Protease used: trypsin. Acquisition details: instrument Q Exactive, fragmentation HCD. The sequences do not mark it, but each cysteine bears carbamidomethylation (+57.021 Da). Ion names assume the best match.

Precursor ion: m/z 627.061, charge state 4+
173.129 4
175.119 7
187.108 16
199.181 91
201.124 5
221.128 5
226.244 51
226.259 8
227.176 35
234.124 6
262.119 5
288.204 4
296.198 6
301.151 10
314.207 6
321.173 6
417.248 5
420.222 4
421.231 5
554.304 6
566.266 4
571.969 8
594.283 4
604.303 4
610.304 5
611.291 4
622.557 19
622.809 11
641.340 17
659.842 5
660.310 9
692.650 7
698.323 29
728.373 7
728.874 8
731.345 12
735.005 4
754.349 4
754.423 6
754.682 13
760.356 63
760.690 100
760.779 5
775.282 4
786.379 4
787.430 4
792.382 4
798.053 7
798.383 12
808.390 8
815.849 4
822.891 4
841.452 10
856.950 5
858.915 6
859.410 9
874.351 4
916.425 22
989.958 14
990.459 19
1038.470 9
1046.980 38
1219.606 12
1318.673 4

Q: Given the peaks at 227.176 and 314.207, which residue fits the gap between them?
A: Peak-to-peak difference 87.031; matches serine (S), residue mass 87.032.

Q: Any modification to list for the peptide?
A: Negative.

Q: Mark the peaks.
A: y1 +R 175.119; y2 +I 288.204; y3 +E 417.248; y4 +H 554.304; y5 +S 641.340; y5++ 321.173; y6 +L 754.423; y7 +S 841.452; y7++ 421.231; y10 +TNY 1219.606; y10++ 610.304; y11 +V 1318.673; y11++ 659.842; y12++ +H 728.373; y13++ +C 808.390; y14++ +T 858.915; y15++ +D 916.425; y15+++ 611.291; y16++ +F 989.958; y16+++ 660.310; y17++ +N 1046.980; y17+++ 698.323; y18+++ +V 731.345; y19+++ +S 760.356; y20+++ +L 798.053; b2 +LL 227.176; b3 +S 314.207; b10++ 594.283; y17-NH3++ 1038.470; b3-H2O 296.198; a2 199.181; precursor-H2O++++ 622.557; precursor-NH3++++ 622.809; internal LS-CO 173.129; internal SV 187.108; internal LS 201.124; internal NF-CO 234.124; internal NF 262.119; internal SVN 301.151; y12++ M+1 728.874; y19+++ M+1 760.690; y20+++ M+1 798.383; y14++ M+1 859.410; y16++ M+1 990.459

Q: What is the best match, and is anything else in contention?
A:
- LLSVNFDTCHVTNYSLSHEIR [99%]

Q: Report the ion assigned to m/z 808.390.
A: m/z 808.390 is due to y13++, that is, the last 13 residues (CHVTNYSLSHEIR), charge 2+.